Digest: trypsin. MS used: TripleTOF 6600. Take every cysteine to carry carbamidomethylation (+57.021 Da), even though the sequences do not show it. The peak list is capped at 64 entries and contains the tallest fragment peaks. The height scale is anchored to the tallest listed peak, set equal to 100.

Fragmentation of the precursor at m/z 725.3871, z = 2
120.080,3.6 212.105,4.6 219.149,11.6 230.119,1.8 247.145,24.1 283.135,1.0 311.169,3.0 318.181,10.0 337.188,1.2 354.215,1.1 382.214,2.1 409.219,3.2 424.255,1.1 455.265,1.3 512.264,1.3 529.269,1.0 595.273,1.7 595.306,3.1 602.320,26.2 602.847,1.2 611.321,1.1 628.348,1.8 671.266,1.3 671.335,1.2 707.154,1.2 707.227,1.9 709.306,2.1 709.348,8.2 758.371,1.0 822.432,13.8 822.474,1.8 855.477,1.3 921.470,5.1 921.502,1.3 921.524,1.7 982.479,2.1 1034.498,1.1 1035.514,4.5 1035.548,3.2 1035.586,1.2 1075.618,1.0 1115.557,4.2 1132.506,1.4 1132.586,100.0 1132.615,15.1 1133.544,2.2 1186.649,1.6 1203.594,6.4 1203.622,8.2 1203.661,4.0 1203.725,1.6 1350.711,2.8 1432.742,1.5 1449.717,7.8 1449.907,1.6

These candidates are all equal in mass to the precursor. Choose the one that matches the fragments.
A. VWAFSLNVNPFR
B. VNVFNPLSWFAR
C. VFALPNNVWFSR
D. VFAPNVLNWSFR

D
Totals of matched b and y ions: 1 for A, 1 for B, 9 for C and 15 for D.

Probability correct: 99%
Assigned peaks: immonium F 120.080, PN internal 212.105, a2 219.149, b2 247.145, b3 318.181, y3 409.219, PNVL internal 424.255, b5 529.269, y4 595.306, y10²⁺ 602.320, b6-NH3 611.321, b6 628.348, y5 709.348, y6 822.432, b8 855.477, y7 921.502, y8 1035.548, y9-NH3 1115.557, y9 1132.586, y10 1203.622, y11 1350.711